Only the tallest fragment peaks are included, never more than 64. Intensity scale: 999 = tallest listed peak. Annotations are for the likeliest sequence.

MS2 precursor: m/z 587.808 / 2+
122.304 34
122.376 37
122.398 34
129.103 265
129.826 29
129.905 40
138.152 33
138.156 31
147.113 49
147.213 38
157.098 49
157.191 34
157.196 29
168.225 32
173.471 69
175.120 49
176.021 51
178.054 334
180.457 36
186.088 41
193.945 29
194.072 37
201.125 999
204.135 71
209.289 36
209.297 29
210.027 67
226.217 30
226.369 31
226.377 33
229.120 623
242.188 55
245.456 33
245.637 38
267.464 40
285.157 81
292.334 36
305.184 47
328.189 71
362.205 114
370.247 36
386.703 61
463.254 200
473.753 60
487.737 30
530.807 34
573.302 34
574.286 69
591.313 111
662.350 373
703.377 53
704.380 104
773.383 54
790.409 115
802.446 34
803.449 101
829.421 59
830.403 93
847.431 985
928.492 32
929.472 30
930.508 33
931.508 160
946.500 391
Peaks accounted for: 201.125 is a2, 847.431 is y9, 229.120 is b2, 946.500 is y10, 662.350 is y7, 129.103 is y1-H2O, 463.254 is y5, 790.409 is y8, 362.205 is y4, 591.313 is y6, 830.403 is y9-NH3, 285.157 is internal VGQ, 204.135 is y2, 328.189 is b3, 574.286 is y6-NH3, 386.703 is y8-H2O^2, 473.753 is y10^2, 829.421 is y9-H2O, 773.383 is y8-NH3, 157.098 is internal VG, 147.113 is y1, 305.184 is y3, 186.088 is internal GQ, 573.302 is y6-H2O, 928.492 is y10-H2O, 929.472 is y10-NH3
Best hit: DIVGQAQTGTGK [very strong]
Modifications: none; Theoretical neutral mass: 1173.5990 Da; Precursor neutral mass: 1173.601 Da; Stretches of unproven order: D1-I2
Apparently also in the isolation window: LKQVTVVNDR (2+), giving 175.120 is y1, 242.188 is b2, 370.247 is b3, 703.377 is y6, 802.446 is y7, 930.508 is y8

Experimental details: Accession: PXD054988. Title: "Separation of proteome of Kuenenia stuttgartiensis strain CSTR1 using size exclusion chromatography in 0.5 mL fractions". Sample organism: Candidatus Kuenenia stuttgartensis. Recorded for this sample: run type: fraction series; strain: CSTR1; material: cell extract; extract: size exclusion fraction F4 (0.5 mL); fraction: F4. The peptides come from proteins digested with trypsin. Fragment spectra were generated by HCD and measured on Orbitrap Fusion.